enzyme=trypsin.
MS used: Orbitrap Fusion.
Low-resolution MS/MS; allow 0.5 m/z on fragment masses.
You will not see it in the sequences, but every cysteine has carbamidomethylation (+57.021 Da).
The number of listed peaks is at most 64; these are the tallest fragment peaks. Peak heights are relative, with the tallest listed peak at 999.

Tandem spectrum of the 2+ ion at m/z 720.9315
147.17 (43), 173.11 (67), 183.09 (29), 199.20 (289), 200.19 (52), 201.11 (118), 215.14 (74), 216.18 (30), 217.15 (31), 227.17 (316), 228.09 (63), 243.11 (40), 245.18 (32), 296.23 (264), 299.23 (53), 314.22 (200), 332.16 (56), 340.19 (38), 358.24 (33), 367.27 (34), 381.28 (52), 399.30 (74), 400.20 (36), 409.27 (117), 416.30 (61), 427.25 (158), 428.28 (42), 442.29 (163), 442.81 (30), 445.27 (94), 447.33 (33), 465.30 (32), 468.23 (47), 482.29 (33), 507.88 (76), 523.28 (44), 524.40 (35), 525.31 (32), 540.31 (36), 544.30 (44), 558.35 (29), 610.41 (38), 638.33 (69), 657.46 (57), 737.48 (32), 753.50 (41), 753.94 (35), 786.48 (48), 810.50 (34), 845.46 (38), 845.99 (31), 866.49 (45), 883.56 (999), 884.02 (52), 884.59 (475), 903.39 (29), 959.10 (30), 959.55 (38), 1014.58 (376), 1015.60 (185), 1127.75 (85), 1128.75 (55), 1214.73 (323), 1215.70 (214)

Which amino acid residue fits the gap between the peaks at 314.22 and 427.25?
Observed difference: 113.03. Matching residue: leucine or isoleucine (L/I). Residue mass: 113.08.

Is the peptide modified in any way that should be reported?
Negative.

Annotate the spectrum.
y8 at 883.56; y9 at 1014.58; y11 at 1214.73; b2 at 227.17; a2 at 199.20; b3-18 at 296.23; y11 M+1 at 1215.70; b3 at 314.22; y9 M+1 at 1015.60; y8(2+) at 442.29; b4 at 427.25; b4-18 at 409.27; y10 at 1127.75; y9(2+) at 507.88; y4 at 416.30; y6 at 657.46; y10 M+1 at 1128.75; y7 at 786.48; y8-17 at 866.49; y5 at 544.30; y1 at 147.17; b4 M+1 at 428.28; b5-18 at 540.31; b5 at 558.35

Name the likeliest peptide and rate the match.
LLSIMPEIQGIVK
Reliability: 99%

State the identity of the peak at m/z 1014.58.
The peak at m/z 1014.58 belongs to y9, i.e. the last 9 residues (MPEIQGIVK), charge 1+.

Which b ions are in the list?
b2, b3, b4 and b5.

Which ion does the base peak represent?
m/z 883.56 is labelled y8, which refers to the last 8 residues (PEIQGIVK), charge 1+.

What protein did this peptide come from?
histidine kinase (Nmar_1046, A9A3L0), residues 66 to 78.